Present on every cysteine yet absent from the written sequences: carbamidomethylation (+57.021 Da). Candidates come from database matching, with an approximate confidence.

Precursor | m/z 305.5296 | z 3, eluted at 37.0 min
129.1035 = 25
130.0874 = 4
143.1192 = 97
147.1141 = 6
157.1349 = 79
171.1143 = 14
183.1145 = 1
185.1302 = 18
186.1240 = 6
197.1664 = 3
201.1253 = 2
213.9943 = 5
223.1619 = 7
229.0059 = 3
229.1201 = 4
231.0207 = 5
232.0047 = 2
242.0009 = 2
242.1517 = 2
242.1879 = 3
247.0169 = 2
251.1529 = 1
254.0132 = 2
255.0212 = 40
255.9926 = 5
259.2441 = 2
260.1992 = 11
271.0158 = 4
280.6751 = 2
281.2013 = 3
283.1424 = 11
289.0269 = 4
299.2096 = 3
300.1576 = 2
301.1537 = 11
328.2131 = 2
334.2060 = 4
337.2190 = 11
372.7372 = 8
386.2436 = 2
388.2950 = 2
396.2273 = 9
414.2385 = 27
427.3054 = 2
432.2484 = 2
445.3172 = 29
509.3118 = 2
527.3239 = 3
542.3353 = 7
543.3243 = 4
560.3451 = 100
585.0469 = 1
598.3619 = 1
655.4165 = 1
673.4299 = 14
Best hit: GLALDGKLK, 0.70; else GIALDGKIK, 0.30
Explained peaks (top candidate): 129.1035 -> y1-18, 130.0874 -> y1-17, 143.1192 -> a2, 147.1141 -> y1, 157.1349 -> int LA-28, 171.1143 -> b2, 185.1302 -> int LA, 186.1240 -> int GK, 201.1253 -> int LD-28, 223.1619 -> y4^2, 229.1201 -> int LD, 242.1517 -> b3, 242.1879 -> y2-18, 260.1992 -> y2, 280.6751 -> y5^2, 299.2096 -> int GKL, 300.1576 -> int ALD, 301.1537 -> int DGK, 328.2131 -> y6-18^2, 337.2190 -> y6^2, 372.7372 -> y7^2, 388.2950 -> y3, 414.2385 -> int LDGK, 427.3054 -> y4-18, 445.3172 -> y4, 542.3353 -> y5-18, 560.3451 -> y5, 655.4165 -> y6-18, 673.4299 -> y6

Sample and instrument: The sample originates from Homo sapiens. Proteins were cut into peptides with trypsin. Fragmentation = HCD.